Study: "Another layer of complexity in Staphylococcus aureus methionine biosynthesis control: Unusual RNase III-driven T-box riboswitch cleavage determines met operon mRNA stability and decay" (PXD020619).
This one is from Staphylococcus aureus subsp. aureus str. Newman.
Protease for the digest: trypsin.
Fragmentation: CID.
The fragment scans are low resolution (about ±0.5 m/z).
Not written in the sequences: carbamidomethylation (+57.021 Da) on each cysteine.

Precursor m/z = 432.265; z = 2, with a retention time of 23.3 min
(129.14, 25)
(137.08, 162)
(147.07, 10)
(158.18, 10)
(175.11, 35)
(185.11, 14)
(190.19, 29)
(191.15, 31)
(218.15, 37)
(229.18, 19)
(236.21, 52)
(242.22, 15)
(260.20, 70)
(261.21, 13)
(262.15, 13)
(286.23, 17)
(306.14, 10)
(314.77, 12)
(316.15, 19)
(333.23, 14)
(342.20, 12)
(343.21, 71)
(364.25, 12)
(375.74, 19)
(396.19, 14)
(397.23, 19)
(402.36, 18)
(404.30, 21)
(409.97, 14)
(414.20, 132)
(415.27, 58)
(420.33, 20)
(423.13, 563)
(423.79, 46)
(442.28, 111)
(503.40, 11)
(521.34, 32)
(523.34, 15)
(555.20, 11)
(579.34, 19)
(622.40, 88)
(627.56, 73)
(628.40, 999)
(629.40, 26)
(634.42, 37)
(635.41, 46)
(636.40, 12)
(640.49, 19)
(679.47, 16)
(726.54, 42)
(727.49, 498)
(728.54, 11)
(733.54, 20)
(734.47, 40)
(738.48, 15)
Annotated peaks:
y3 +SAR[Label:13C(6)15N(4)]	343.21
y4 +V	442.28
y5 +W	628.40
y6 +V	727.49
b2 +K[Label:13C(6)15N(2)]V	236.21
b4 +WV	521.34
b2-H2O	218.15
b3-H2O	404.30
precursor-H2O++	423.13
y5 isotope	629.40
y6 isotope	728.54
Likeliest peptide: K[Label:13C(6)15N(2)]VWVSAR[Label:13C(6)15N(4)] (prob. 99%)
Chemical formula: C27[13C]12H64N6[15N]6O9; Calculated mass: 862.5144 Da; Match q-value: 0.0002; Species: Staphylococcus aureus; Measured neutral mass: 862.515 Da; Residues the ladder does not order: S5-R7